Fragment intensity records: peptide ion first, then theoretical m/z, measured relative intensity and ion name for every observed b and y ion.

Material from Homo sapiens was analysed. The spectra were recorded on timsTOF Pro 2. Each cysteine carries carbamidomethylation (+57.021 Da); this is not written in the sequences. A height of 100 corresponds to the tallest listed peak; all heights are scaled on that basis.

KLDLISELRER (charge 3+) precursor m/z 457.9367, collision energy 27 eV
287.177 47 y4++
357.213 18 b3
451.756 32 y7++
460.263 35 y3
470.297 7 b4
508.298 91 y8++
565.812 100 y9++
573.347 36 y4
622.354 39 y10++
789.421 32 y6
902.505 27 y7
1015.589 27 y8

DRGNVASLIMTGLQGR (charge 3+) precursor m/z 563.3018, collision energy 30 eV
473.283 33 y4
530.305 33 y5
613.305 37 b6
631.352 73 y6
700.337 100 b7
762.393 64 y7
813.421 8 b8
875.477 20 y8
926.505 23 b9

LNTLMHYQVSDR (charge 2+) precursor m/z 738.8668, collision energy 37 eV
228.134 63 b2
442.266 90 b4
476.246 100 y4
604.305 52 y5
767.368 74 y6
904.427 43 y7
1035.468 86 y8
1148.552 29 y9
1187.588 26 b10
1249.599 46 y10

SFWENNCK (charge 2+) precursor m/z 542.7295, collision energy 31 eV
307.143 100 y2
421.187 18 y3
535.229 39 y4
664.272 53 y5
664.273 53 b5
850.351 11 y6

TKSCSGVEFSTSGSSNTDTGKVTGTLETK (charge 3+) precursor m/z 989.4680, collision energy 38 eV
317.182 36 b3
564.245 38 b5
567.822 32 y11++
749.404 38 y7
985.979 90 y20++
1083.478 12 b10
1124.035 36 y22++
1160.024 25 b23++
1184.525 51 b11
1202.080 12 y24++
1245.596 43 y25++
1295.600 29 b26++
1360.122 100 b27++
1369.127 26 y27++

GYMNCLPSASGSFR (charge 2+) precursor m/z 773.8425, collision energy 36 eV
352.133 26 b3
409.219 73 y3
466.175 8 b4
466.241 29 y4
553.273 17 y5
624.310 16 y6
626.206 27 b5
711.342 27 y7
739.290 9 b6
808.395 100 y8
921.479 41 y9
1081.510 37 y10
1195.552 50 y11
1326.593 22 y12

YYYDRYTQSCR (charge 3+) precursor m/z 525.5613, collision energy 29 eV
327.134 4 b2
335.150 5 y2
422.182 10 y3
485.730 36 y7++
543.243 20 y8++
550.240 13 y4
624.775 100 y9++
651.288 7 y5
706.307 47 y10++
814.351 3 y6
924.389 2 b6
1025.436 4 b7

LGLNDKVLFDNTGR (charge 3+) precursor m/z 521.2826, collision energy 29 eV
333.188 20 y3
398.240 33 b4
447.231 55 y4
513.267 22 b5
525.291 56 y9++
562.258 100 y5
639.826 40 y11++
641.362 32 b6
709.326 83 y6
724.878 19 y13++
740.430 27 b7
822.410 81 y7
853.514 44 b8
921.479 9 y8
1278.644 17 y11

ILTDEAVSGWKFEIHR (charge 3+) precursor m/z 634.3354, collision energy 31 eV
227.175 19 b2
312.178 39 y2
415.238 8 y6++
425.262 21 y3
508.277 33 y7++
536.788 19 y8++
554.305 35 y4
580.304 65 y9++
629.838 27 y10++
665.357 19 y11++
701.373 73 y5
729.878 100 y12++
787.392 75 y13++
829.430 10 b8
829.468 58 y6
837.915 57 y14++
894.457 34 y15++
1015.547 45 y7
1072.531 26 b10
1072.569 76 y8
1159.601 10 y9
1200.626 20 b11
1258.669 74 y10
1329.706 39 y11
1476.737 28 b13